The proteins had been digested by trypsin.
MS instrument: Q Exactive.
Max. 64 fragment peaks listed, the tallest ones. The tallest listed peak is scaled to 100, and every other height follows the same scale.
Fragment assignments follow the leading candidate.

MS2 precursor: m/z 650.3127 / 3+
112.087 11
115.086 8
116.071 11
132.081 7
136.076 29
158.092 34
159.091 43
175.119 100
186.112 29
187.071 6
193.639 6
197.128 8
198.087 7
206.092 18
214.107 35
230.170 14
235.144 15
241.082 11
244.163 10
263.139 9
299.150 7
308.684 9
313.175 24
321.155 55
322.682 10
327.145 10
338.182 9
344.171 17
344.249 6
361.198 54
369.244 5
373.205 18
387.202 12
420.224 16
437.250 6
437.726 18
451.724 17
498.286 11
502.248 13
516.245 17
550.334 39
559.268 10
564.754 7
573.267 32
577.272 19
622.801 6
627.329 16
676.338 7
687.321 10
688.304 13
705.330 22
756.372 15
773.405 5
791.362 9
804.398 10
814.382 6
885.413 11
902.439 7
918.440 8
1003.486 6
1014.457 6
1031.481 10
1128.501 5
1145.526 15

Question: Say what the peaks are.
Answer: 112.087 (imm(R-NH3)); 158.092 (y1-NH3+); 159.091 (imm(W)); 175.119 (y1+); 193.639 (b1++); 230.170 (tag ion); 322.682 (b3++); 344.171 (y2-NH3+); 361.198 (y2+); 387.202 (b4++); 451.724 (b5++); 498.286 (b2-NH3+); 516.245 (b6++); 564.754 (b7-NH3++); 573.267 (b7++); 577.272 (y4+); 622.801 (b8++); 627.329 (b3-NH3+); 687.321 (y5-H2O+); 688.304 (y5-NH3+); 705.330 (y5+); 756.372 (b4-NH3+); 773.405 (b4+); 804.398 (y6+); 885.413 (b5-NH3+); 902.439 (b5+); 918.440 (y7+); 1003.486 (a6+); 1014.457 (b6-NH3+); 1031.481 (b6+); 1128.501 (b7-NH3+); 1145.526 (b7+)

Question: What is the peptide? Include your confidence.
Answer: {"(tmt)-REEEEENVQSEWR": "near certain"}

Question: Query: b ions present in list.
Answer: b1, b3, b4, b5, b6, b7 and b8.